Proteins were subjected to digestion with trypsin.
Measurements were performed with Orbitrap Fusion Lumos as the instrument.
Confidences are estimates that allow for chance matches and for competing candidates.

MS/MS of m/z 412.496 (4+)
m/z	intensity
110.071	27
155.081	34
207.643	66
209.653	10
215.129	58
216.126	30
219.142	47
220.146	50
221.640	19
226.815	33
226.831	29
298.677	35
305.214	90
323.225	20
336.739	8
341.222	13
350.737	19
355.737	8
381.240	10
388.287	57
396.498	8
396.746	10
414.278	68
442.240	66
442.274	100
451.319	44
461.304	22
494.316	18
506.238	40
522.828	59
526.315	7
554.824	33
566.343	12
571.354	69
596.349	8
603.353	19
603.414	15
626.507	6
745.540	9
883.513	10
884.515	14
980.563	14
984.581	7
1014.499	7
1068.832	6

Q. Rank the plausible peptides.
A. {"(tmtpro)-HPGLK(tmtpro)PM(ox)SR": "95%"}

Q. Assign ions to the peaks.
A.
mz,ion
110.07,Imm-H
221.64,b_1++
298.68,b_3++
305.21,whole tag
396.50,parent-CH4SO++++
396.75,parent-CH4SO++++ iso1
414.28,a_1+
442.24,y_4-CH4SO+
442.27,b_1+
494.32,y_6-CH4SO++
506.24,y_4+
522.83,y_7-CH4SO++
526.32,y_6++
554.82,y_7++
571.35,y_8-CH4SO++
596.35,b_3+
603.35,y_8++
603.41,int(GLK(tmtpro))

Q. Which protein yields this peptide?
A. protein-glutamate O-methyltransferase (cheR, Q6MHS2), residues 275 to 283.

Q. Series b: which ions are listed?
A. b1 and b3.

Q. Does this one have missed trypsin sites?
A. None were missed.

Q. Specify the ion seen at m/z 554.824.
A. m/z: 554.824 | Ion: y_7++ | Description: the last 7 residues (GLKPMSR), charge 2+